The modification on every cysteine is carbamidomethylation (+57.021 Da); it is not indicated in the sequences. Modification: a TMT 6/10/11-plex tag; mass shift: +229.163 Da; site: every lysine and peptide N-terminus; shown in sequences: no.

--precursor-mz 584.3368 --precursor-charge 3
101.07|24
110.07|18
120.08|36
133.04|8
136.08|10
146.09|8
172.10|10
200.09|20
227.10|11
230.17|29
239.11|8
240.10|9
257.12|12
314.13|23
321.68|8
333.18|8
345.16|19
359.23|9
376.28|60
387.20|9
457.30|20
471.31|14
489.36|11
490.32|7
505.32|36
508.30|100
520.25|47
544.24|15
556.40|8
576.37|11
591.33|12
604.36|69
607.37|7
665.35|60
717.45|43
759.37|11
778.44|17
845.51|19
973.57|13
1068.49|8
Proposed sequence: LNFIQQLCEK
Probability: 99%
Precursor mass error: +1.9 ppm
Share of listed intensity explained: 54%
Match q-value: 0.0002
Source protein: HAMP domain-containing protein (E8L03_17095, A0ABX6NIQ4)
Position in protein: 236-245
Taxon: Oceanidesulfovibrio marinus
Annotation:
376.28	y1 +K
505.32	y2 +E
665.35	y3 +C
333.18	y3++
778.44	y4 +L
457.30	b2 +LN
604.36	b3 +F
717.45	b4 +I
845.51	b5 +Q
973.57	b6 +Q
576.37	a3
257.12	int. QQ
101.07	Imm-Q
120.08	Imm-F
133.04	Imm-C(cam)
230.17	whole tag

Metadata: The biological material was derived from Oceanidesulfovibrio marinus. Experimental condition: run type: fraction series; strain: CS1; material: cells. Proteins were subjected to digestion with trypsin. Mass spectrometer: Q Exactive Plus. Fragmentation method: HCD.